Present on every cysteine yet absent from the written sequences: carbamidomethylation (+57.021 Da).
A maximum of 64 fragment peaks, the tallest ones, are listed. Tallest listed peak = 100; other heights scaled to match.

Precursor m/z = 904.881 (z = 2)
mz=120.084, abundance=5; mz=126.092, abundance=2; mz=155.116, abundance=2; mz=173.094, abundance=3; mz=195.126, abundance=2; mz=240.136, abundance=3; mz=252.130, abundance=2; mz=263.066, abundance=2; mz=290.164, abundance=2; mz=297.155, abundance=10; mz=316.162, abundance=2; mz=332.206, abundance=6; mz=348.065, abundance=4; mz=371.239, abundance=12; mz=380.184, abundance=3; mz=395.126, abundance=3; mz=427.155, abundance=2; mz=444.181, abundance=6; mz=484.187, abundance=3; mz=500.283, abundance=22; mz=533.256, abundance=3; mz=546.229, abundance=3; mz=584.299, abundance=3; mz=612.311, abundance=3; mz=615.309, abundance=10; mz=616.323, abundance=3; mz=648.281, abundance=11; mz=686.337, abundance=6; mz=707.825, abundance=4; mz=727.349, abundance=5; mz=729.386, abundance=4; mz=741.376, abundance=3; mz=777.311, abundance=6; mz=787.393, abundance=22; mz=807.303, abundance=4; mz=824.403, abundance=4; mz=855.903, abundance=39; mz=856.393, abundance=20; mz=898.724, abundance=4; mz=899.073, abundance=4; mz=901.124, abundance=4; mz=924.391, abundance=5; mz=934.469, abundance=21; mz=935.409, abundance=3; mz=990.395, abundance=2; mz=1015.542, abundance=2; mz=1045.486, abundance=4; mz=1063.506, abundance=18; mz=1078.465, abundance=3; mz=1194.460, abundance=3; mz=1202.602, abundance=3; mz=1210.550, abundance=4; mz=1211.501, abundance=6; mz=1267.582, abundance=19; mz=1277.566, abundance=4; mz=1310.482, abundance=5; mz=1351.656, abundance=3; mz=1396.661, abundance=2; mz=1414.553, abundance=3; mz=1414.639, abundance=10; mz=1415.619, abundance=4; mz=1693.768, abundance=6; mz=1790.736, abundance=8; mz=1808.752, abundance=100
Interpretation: S[Phospho]LNM[Oxidation]GFEFTADEPVR
P(correct): 0.99
Other possibilities: none close
Modified residues: phosphorylation on S1 and oxidation on M4
Chemical formula: C75H114N19O29PS
Monoisotopic mass: 1807.7488 Da
Intensity explained: 67%
Backbone bonds with an ion: 10 of 14
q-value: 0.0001
Residues whose order the peaks leave open: S1-N3, P13-R15
Identified fragments:
m/z 371.24: y(3)
m/z 500.28: y(4)
m/z 615.31: y(5)
m/z 686.34: y(6)
m/z 787.39: y(7)
m/z 934.47: y(8)
m/z 1063.51: y(9)
m/z 1210.55: y(10)
m/z 1267.58: y(11)
m/z 1414.64: y(12)
m/z 707.83: y(12)^2
m/z 395.13: b(3)
m/z 1194.46: b(10)
m/z 1045.49: y(9)-18
m/z 297.16: b(3)-98
m/z 648.28: b(6)-98
m/z 777.31: b(7)-98
m/z 924.39: b(8)-98
m/z 1211.50: b(11)-98
m/z 855.90: parent-98^2
m/z 1808.75: parent
m/z 120.08: F immonium

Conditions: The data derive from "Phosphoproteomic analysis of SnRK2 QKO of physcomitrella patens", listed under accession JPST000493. Sample conditions: organism: Physcomitrella patens. Peptides were generated by digestion with trypsin. The instrument in this experiment was TripleTOF 5600.